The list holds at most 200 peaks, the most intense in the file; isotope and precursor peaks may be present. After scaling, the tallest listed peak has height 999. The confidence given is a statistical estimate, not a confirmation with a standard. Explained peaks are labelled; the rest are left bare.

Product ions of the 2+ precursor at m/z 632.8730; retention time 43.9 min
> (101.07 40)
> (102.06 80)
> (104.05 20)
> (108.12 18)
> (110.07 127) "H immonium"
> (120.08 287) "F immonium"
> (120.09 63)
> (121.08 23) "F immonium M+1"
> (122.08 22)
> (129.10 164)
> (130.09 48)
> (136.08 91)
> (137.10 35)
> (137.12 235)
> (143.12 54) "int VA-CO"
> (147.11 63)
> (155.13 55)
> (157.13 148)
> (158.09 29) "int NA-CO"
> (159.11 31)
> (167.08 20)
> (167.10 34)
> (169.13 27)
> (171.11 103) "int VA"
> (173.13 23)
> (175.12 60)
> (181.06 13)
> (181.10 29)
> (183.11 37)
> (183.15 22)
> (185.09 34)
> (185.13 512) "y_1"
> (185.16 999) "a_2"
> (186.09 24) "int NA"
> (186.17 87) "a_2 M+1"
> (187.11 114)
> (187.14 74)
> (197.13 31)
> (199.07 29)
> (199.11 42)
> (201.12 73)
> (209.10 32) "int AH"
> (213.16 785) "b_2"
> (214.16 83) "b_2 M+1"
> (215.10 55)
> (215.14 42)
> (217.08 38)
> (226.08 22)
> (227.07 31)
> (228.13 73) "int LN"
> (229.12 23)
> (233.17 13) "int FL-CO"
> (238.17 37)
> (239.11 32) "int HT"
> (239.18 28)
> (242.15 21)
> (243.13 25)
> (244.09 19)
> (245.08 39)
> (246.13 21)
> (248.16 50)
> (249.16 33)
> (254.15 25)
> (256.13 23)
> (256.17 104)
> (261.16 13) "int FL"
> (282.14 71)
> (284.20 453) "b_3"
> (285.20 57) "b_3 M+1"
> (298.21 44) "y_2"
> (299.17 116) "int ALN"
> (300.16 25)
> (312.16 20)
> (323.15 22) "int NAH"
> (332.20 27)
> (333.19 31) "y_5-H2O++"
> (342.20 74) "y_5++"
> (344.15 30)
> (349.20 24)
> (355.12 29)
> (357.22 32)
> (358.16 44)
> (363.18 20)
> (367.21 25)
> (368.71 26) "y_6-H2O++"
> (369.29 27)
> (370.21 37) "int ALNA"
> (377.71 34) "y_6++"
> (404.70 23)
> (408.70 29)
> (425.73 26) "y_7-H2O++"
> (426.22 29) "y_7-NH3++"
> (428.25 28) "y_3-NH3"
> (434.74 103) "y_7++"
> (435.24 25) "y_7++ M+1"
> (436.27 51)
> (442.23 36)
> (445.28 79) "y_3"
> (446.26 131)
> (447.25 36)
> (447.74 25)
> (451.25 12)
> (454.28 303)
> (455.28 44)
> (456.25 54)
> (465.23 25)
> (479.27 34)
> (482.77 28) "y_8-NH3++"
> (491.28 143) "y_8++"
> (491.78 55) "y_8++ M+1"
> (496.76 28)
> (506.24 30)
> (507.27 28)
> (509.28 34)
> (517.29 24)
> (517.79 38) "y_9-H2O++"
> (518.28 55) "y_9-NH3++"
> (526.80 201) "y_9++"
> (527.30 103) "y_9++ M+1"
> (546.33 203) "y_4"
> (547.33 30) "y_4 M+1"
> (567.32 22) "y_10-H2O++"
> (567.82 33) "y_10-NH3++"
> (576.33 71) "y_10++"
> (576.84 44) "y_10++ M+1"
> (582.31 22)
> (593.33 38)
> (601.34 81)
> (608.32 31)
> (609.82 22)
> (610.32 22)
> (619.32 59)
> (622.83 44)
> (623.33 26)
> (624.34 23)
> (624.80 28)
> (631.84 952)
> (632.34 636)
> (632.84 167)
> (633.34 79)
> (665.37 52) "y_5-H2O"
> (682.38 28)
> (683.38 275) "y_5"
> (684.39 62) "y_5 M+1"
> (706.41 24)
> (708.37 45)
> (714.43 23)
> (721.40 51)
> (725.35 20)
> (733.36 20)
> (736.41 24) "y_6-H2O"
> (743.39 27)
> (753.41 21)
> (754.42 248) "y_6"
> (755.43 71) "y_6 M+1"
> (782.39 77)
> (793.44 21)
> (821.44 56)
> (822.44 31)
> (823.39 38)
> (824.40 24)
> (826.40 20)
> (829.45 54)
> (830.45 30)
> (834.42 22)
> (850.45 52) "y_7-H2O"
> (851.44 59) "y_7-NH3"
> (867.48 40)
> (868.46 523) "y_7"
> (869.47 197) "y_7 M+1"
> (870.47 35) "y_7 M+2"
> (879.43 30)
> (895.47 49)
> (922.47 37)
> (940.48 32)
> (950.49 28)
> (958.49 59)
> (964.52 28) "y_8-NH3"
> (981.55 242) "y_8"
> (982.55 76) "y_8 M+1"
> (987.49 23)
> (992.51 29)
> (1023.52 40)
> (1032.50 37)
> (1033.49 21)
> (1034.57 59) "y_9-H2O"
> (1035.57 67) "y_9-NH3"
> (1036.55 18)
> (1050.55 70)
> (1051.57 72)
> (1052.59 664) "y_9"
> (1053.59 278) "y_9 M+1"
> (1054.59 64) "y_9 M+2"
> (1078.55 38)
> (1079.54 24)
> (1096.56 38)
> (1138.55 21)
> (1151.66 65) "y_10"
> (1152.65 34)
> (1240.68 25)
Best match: IVALNAHTFLR[+10.0083], probability 99%
Molecular formula: C52[13C]6H95N13[15N]4O14
Cleavages seen: 10 of 10
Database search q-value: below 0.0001
Precursor neutral mass: 1263.731 Da
Order not fixed by the main ion series: none

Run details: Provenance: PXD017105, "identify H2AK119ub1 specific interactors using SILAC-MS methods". The material is from Homo sapiens. Sample conditions: strain: HEK293T; material: nuclear extract pull-down; extract: mononucleosome pull-down, in-gel digest; bait: H2AK119ub1 mononucleosome and unmodified H2A mononucleosome mixed. The proteins underwent trypsin digestion. Setup: Q Exactive, HCD.